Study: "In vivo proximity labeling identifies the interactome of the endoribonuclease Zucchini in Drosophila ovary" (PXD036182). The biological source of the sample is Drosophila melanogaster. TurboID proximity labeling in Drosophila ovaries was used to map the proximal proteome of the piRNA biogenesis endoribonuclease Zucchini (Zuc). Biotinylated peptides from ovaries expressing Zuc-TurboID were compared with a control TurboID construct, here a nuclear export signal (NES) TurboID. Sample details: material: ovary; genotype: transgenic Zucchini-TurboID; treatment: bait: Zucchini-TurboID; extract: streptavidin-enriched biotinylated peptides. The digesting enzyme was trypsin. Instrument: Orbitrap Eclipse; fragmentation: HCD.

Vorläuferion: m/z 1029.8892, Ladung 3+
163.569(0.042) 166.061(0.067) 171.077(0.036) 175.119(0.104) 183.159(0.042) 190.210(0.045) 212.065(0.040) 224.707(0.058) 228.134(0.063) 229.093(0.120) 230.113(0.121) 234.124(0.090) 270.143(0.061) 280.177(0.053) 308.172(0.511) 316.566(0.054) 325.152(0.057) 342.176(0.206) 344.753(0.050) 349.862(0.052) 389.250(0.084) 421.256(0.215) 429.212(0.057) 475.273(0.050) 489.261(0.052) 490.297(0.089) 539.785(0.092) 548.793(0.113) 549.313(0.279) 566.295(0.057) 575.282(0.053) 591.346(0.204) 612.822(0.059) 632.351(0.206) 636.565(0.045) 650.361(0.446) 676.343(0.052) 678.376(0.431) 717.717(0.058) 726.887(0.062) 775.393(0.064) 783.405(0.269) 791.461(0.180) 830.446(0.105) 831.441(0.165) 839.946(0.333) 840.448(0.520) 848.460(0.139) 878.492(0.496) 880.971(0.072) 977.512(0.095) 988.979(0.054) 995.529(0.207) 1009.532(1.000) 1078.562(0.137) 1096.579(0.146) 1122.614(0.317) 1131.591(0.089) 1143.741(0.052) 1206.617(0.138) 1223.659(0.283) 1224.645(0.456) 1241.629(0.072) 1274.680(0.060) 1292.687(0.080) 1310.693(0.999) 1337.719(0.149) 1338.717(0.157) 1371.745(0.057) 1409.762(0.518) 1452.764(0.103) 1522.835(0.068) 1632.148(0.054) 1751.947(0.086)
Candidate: (cam)-LHIQTPTFTQINNLVSTIMSLSTTTLR (0.70)
Annotation: y1 175.119, int IN 228.134, int NN 229.093, int QT 230.113, a2 280.177, b2 308.172, int INN 342.176, y3 389.250, b3 421.256, b8-18(2+) 489.261, y4 490.297, b9-18(2+) 539.785, b9(2+) 548.793, b4 549.313, int PTFTQ 575.282, y5 591.346, b10(2+) 612.822, b5-18 632.351, b5 650.361, y6 678.376, b13(2+) 783.405, y7 791.461, b7-18 830.446, b7-17 831.441, b14(2+) 839.946, b14(2+) isotope 840.448, b7 848.460, y8 878.492, b15-17(2+) 880.971, b8-18 977.512, b8 995.529, y9 1009.532, b9-18 1078.562, b9 1096.579, y10 1122.614, b10-18 1206.617, y11 1223.659, b10 1224.645, y12-18 1292.687, y12 1310.693, b11 1337.719, b11 isotope 1338.717, y13 1409.762, y14 1522.835